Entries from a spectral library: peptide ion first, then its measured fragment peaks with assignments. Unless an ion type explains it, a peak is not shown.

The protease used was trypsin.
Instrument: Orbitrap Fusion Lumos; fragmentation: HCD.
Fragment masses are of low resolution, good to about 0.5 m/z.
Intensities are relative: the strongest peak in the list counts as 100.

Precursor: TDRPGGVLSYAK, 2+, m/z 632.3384
200.2 18 <y2-H2O>
218.2 55 <y2>
356.2 18 <b3-NH3>
373.2 61 <b3>
381.3 27 <y3>
442.3 22 <a4>
446.4 11 <y9(2+)>
468.3 34 <y4>
469.3 13 <y4 isotope>
524.5 80 <y10(2+)>
581.5 10 <y5>
623.5 47 <prec-H2O(2+)>
655.4 10 <a7>
683.4 31 <b7>
796.5 41 <b8>
797.5 15 <b8 isotope>
855.5 20 <a9>
865.5 48 <b9-H2O>
866.6 18 <b9-H2O isotope>
883.5 100 <b9>
884.5 36 <b9 isotope>
891.5 49 <y9>
892.5 16 <y9 isotope>
1046.6 72 <b10>
1117.6 92 <b11>
1118.6 45 <b11 isotope>
Certainty: 99%

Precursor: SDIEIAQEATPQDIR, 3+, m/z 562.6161
157.1 6 <y1-H2O>
175.1 10 <y1 or a2>
203.1 10 <b2>
288.3 40 <y2>
314.8 44 <y5(2+)>
316.1 14 <b3>
365.3 6 <y6(2+)>
403.3 6 <y3>
427.2 5 <b4-H2O>
445.2 25 <b4>
446.2 6 <b4 isotope>
520.5 8 <y9-H2O(2+)>
531.3 12 <y4>
558.3 14 <b5>
559.3 5 <b5 isotope>
628.4 100 <y5>
729.5 35 <y6>
730.4 14 <y6 isotope>
757.4 6 <b7>
782.5 10 <y7-H2O>
783.5 6 <y7-H2O isotope>
800.5 23 <y7>
801.5 9 <y7 isotope>
886.4 10 <b8>
887.5 4 <b8 isotope>
911.5 12 <y8-H2O>
929.5 19 <y8>
930.5 9 <y8 isotope>
1128.6 3 <y10>
Certainty: 99%